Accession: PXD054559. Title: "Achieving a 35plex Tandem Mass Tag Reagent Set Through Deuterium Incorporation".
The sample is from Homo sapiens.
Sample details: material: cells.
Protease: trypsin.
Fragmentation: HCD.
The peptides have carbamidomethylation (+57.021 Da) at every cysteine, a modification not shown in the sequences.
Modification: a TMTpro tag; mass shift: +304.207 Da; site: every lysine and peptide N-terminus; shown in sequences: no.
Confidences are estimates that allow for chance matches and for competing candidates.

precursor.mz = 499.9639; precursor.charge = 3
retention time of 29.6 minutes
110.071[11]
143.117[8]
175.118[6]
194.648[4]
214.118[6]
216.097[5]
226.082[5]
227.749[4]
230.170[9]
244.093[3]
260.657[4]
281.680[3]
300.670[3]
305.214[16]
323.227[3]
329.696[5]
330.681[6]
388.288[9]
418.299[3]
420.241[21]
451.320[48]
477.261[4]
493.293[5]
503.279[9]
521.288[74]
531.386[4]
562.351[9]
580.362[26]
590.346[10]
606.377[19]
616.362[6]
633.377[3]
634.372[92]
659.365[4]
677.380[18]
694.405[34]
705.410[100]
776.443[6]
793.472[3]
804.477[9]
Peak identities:
| m/z | ion |
|---|---|
| 214.118 | int(VN) |
| 216.097 | int(NE-CO) |
| 226.082 | int(NE-H2O) |
| 244.093 | int(NE) |
| 281.680 | y2-H2O²⁺ |
| 305.214 | whole tag |
| 420.241 | b1 |
| 451.320 | y1 |
| 493.293 | a2 |
| 503.279 | b2-H2O |
| 521.288 | b2 |
| 562.351 | y2-H2O |
| 580.362 | y2 |
| 606.377 | a3 |
| 616.362 | b3-H2O |
| 634.372 | b3 |
| 677.380 | y3-NH3 |
| 694.405 | y3 |
| 705.410 | b4 |
| 776.443 | y4-NH3 |
| 793.472 | y4 |
| 804.477 | b5 |
Top candidate: DTLAVNEK [confident]
Share of listed intensity explained: 84%
Bond coverage: 7 of 7
Source protein: Histone-lysine N-methyltransferase SETD2 (SETD2, Q9BYW2)
Taxon: Homo sapiens
Measured neutral mass: 1496.870 Da
Order not fixed by the main ion series: none